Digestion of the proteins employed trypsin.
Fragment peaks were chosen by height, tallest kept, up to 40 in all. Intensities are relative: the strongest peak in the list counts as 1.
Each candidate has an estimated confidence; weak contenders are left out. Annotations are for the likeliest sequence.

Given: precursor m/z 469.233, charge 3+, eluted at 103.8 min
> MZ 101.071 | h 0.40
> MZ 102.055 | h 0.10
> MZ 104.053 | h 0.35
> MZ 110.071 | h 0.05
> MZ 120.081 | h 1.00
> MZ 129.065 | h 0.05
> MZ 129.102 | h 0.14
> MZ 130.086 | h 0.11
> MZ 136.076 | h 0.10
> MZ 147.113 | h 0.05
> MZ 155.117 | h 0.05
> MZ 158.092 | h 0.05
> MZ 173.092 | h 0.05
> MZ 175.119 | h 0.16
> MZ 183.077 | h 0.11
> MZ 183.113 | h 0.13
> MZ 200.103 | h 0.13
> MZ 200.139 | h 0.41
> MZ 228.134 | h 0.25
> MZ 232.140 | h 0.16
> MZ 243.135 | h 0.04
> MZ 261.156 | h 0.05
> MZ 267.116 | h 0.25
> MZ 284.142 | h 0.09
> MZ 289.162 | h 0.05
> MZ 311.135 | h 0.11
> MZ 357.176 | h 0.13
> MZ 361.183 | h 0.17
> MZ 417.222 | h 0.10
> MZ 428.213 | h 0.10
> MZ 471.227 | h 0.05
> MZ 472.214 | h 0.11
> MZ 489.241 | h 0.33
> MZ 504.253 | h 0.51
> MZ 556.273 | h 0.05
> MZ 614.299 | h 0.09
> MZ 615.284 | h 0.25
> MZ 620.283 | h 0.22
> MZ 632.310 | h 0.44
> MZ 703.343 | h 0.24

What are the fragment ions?
  101.071 Imm-Q
  102.055 Imm-E
  120.081 Imm-F
  158.092 y1-NH3+
  175.119 y1+
  200.103 internal-AQ
  200.139 a2+
  228.134 b2+
  243.135 internal-LE
  289.162 y2+
  357.176 b3+
  417.222 y3+
  428.213 b4+
  504.253 y4+
  556.273 b5+
  614.299 y5-H2O+
  615.284 y5-NH3+
  632.310 y5+
  703.343 b6+

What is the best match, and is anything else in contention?
1) NLEAQFAQSQNR (confidence 99%)